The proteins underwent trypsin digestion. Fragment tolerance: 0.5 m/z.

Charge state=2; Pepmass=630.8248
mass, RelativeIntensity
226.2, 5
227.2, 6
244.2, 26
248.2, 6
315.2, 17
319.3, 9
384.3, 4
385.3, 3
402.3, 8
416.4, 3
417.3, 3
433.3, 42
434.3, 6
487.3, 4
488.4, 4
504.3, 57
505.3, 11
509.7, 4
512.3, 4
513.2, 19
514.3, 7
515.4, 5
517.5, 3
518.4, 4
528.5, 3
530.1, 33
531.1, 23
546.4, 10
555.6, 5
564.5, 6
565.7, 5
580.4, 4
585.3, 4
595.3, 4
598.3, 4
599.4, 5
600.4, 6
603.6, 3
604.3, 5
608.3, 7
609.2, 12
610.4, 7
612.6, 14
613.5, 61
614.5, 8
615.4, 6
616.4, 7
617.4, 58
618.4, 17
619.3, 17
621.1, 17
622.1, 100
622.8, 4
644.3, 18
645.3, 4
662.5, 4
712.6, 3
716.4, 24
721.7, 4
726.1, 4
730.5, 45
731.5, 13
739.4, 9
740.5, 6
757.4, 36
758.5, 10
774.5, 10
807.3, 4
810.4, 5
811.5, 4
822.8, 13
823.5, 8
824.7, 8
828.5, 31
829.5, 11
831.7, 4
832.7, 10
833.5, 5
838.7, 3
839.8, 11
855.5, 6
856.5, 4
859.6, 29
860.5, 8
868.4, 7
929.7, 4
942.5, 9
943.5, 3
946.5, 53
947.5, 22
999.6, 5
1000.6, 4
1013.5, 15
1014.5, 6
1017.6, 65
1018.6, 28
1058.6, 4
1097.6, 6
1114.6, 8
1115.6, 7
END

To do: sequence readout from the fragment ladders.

The precursor's neutral mass is 1259.635 Da, given m/z 630.8248 and charge 2+.

The y ladder begins at 19.018 (water plus a proton) and is read from the C-terminus:
y2 248.2: +229.2 = a gap that could be D + N, or K/Q + T
y3 319.3: +71.1 = A
y4 433.3: +114.0 = N
y5 504.3: +71.0 = A
y6 617.4: +113.1 = L/I
y7 730.5: +113.1 = L/I
y8 859.6: +129.1 = E
y9 946.5: +86.9 = S
y10 1017.6: +71.1 = A
Delta (MH+ - last y): 243.0 = a gap that could be D + K/Q, or E + N, or G + W, or R + S

The b series is read from the N-terminus and starts from a proton (1.007):
b2 244.2: +243.2 = a gap that could be D + K/Q, or E + N, or G + W, or R + S
b3 315.2: +71.0 = A
b4 402.3: +87.1 = S
b6 644.3: +242.0 = a gap that could be E + L/I, or K/Q + N
b7 757.4: +113.1 = L/I
b8 828.5: +71.1 = A
b9 942.5: +114.0 = N
b10 1013.5: +71.0 = A
b11 1114.6: +101.1 = T
From the final b ion to the whole peptide (MH+ minus water): 128.0 = K/Q

These steps get as far as [gap 243.2]ASELLANAT(K/Q), leaving the gaps open. L is written for L/I.

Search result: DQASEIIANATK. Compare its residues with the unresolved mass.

243.2 = DQ (calculated 243.086)
Its calculated mass is 1259.636 Da, and the precursor gives 1259.635.

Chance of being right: 99%
Fragment assignments: y2 (248.2), y3 (319.3), y4 (433.3), y5 (504.3), y6 (617.4), y7 (730.5), y8 (859.6), y9 (946.5), y10 (1017.6), b2 (244.2), b3 (315.2), b4 (402.3), b6 (644.3), b7 (757.4), b8 (828.5), b9 (942.5), b10 (1013.5), b11 (1114.6), y5-NH3 (487.3), y6-H2O (599.4), y6-NH3 (600.4), y10-H2O (999.6), b2-H2O (226.2), b2-NH3 (227.2), b5-H2O (513.2), b7-H2O (739.4), b8-H2O (810.4), b11-NH3 (1097.6), a6 (616.4), parent-H2O²⁺ (622.1), y4+i (434.3), y5+i (505.3), y6+i (618.4), b6+i (645.3), y7+i (731.5), b7+i (758.5), b8+i (829.5), y8+i (860.5), b9+i (943.5), y9+i (947.5), b10+i (1014.5), y10+i (1018.6), b11+i (1115.6)